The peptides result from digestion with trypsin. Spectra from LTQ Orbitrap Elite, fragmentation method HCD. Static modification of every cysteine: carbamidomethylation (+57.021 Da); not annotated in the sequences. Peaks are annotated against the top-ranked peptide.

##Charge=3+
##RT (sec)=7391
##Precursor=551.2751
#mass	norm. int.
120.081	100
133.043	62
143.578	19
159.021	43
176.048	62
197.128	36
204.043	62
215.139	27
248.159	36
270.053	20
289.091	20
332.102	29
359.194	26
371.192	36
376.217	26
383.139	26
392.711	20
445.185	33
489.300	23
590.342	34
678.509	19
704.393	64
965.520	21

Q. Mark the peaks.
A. 248.159 [y2]; 376.217 [y3]; 489.300 [y4]; 590.342 [y5]; 704.393 [y6]; 204.043 [b1]; 332.102 [b2]; 445.185 [b3]; 359.194 [y3-NH3]; 176.048 [a1]; 197.128 [internal TL-H2O]; 215.139 [internal TL]; 371.192 [internal QLE]; 120.081 [imm. F]; 133.043 [imm. C(cam)]

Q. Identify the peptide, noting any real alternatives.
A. (carb)-CQLEINFNTLQTK (90%)